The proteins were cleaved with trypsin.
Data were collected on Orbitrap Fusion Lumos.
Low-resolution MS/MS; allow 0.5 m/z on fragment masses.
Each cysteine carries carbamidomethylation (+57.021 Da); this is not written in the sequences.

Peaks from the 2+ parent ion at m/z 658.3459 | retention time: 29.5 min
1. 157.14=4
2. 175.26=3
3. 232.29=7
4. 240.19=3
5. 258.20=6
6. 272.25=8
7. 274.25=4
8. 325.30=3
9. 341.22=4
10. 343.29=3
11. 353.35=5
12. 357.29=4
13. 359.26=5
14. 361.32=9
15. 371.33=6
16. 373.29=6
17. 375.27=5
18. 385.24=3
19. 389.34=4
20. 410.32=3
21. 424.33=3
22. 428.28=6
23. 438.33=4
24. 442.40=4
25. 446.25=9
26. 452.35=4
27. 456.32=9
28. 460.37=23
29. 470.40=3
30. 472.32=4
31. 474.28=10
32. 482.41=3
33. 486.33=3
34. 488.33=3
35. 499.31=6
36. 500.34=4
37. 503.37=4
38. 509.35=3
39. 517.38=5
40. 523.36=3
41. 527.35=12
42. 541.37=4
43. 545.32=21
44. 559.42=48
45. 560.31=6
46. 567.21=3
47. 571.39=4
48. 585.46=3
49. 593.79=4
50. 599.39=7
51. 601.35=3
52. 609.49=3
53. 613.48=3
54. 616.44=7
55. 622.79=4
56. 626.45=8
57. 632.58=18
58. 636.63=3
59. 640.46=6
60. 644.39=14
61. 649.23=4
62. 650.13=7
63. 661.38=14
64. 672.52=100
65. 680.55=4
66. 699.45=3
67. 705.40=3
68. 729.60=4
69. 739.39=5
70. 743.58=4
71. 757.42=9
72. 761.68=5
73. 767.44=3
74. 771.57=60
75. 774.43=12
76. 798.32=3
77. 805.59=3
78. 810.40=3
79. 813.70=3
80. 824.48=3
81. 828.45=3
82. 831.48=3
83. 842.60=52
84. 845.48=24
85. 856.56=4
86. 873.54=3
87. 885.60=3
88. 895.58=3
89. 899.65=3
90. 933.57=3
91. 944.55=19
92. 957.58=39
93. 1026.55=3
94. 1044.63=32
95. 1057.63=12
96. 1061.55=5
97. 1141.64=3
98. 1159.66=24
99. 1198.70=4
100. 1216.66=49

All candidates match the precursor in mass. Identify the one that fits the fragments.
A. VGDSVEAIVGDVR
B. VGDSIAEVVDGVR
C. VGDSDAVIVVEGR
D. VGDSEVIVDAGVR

VGDSDAVIVVEGR (C). Matched ions (b and y): 15 for A, 16 for B, 21 for C and 15 for D.

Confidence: confident, 99%
Fragment matches:
y1+ 175.26
y2+ 232.29
b3+ 272.25
b4-H2O+ 341.22
y3-H2O+ 343.29
b4+ 359.26
y3+ 361.32
y4-H2O+ 442.40
a5+ 446.25
b5-H2O+ 456.32
y4+ 460.37
b5+ 474.28
b6-H2O+ 527.35
y5-H2O+ 541.37
b6+ 545.32
y5+ 559.42
y5+ iso1 560.31
b7-H2O+ 626.45
b7+ 644.39
y6+ 672.52
b8-H2O+ 739.39
b8+ 757.42
y7+ 771.57
y8+ 842.60
b9+ 856.56
y9+ 957.58
y10+ 1044.63
y11+ 1159.66
y12-H2O+ 1198.70
y12+ 1216.66